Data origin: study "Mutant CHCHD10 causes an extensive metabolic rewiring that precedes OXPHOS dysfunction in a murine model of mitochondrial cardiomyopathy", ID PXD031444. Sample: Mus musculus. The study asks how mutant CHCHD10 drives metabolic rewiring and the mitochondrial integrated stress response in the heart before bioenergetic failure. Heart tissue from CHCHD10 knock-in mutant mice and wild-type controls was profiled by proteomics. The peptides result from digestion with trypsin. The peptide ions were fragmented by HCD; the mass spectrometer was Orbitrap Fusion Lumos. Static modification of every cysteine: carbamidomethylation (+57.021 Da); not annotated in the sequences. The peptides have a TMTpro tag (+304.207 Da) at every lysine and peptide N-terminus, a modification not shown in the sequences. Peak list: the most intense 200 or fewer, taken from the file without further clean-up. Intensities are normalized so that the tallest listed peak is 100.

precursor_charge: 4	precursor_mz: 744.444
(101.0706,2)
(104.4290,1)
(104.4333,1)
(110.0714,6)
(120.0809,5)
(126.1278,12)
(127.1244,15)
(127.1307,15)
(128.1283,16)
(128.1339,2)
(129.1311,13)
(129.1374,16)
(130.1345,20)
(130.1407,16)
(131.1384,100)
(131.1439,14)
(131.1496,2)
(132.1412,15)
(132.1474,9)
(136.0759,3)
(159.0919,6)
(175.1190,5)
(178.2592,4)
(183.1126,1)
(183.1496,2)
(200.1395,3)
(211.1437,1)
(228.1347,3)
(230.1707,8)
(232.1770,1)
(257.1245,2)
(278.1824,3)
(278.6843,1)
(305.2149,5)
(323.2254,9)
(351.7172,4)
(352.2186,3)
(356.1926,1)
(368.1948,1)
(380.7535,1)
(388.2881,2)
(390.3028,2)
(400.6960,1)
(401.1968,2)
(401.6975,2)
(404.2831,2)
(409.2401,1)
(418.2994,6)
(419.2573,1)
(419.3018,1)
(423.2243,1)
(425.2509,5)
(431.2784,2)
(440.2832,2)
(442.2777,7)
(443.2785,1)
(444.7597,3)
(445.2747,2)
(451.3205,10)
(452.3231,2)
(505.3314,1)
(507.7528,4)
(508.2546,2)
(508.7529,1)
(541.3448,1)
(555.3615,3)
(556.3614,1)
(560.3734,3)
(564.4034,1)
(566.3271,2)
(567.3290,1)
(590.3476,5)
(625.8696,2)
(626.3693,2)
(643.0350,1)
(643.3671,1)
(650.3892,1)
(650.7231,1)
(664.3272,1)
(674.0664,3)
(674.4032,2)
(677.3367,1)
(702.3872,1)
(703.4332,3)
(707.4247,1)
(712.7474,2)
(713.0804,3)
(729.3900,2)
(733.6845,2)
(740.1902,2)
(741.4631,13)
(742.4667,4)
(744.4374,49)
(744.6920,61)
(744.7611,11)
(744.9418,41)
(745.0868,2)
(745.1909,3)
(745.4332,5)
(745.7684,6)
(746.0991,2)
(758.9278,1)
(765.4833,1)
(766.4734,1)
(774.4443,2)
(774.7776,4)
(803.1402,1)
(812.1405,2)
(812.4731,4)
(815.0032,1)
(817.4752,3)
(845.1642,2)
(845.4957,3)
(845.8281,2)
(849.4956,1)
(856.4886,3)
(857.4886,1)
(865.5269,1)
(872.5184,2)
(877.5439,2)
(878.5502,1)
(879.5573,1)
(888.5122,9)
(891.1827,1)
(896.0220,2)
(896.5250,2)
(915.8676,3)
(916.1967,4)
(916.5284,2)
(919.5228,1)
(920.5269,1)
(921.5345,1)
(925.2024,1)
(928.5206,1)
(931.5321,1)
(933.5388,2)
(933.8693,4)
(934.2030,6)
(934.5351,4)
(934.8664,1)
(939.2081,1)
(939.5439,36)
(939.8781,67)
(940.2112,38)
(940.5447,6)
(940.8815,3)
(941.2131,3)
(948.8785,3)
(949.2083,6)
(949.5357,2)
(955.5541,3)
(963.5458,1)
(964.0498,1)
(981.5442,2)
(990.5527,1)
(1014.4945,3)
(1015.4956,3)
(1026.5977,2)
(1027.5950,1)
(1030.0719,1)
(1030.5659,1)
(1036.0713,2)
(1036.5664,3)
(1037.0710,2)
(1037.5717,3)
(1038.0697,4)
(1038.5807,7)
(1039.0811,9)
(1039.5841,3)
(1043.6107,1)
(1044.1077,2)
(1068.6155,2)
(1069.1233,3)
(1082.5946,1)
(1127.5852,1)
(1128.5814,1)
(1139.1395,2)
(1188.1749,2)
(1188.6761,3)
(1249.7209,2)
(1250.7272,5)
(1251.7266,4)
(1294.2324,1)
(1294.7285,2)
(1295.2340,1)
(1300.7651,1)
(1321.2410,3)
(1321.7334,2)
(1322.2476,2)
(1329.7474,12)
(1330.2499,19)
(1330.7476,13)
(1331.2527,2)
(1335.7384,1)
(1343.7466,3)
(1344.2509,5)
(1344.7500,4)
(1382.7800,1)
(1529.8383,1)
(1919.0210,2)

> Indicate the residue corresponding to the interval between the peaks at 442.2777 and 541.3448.
The spacing comes out at 99.0671. That corresponds to valine (V), residue mass 99.0684.

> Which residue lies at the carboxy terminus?
Arginine, written R.

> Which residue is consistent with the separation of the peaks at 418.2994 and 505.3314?
The residue matching the gap of 87.0320 is serine (S), residue mass 87.0320.

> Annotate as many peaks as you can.
immonium Q (101.0706) | reporter ion (126.1278) | reporter ion (127.1244) | reporter ion (127.1307) | reporter ion (128.1283) | reporter ion (128.1339) | reporter ion (129.1311) | reporter ion (129.1374) | reporter ion (130.1345) | reporter ion (130.1407) | reporter ion (131.1384) | reporter ion (131.1439) | reporter ion (131.1496) | reporter ion (132.1412) | reporter ion (132.1474) | y1 (175.1190) | intact tag (305.2149) | b4(2+) (380.7535) | a1 (390.3028) | b1 (418.2994) | b1+i (419.3018) | y4-17 (425.2509) | y4 (442.2777) | y4+i (443.2785) | b5(2+) (445.2747) | b2 (505.3314) | y5 (541.3448) | b12(3+) (650.3892) | b12(3+)+i (650.7231) | b13(3+) (674.0664) | b13(3+)+i (674.4032) | b10(2+) (702.3872) | parent-17(4+) (740.1902) | y7 (741.4631) | y7+i (742.4667) | parent(4+) (744.4374) | parent(4+)+i (744.6920) | parent(4+)+2i (744.9418) | parent(4+)+3i (745.1909) | b11(2+) (758.9278) | b16(3+) (774.4443) | b16(3+)+i (774.7776) | b17(3+) (812.1405) | b17(3+)+i (812.4731) | y13(2+) (815.0032) | b18(3+) (845.1642) | b18(3+)+i (845.4957) | b18(3+)+2i (845.8281) | y8 (856.4886) | y8+i (857.4886) | y14(2+) (865.5269) | b5-17 (872.5184) | y9 (955.5541) | y10 (1026.5977) | y10+i (1027.5950) | y17(2+) (1043.6107) | y17(2+)+i (1044.1077)

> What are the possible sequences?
{"ISVREPMQTGIKAVDSLVPIGR": 0.99}

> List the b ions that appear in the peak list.
b1, b2, b4, b5, b10, b11, b12, b13, b16, b17 and b18.

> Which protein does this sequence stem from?
ATP synthase F(1) complex subunit alpha, mitochondrial (Atp5f1a, Q03265), residues 183 to 204.

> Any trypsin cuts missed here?
Cleavage was missed after R4 and K12, for a total of 2.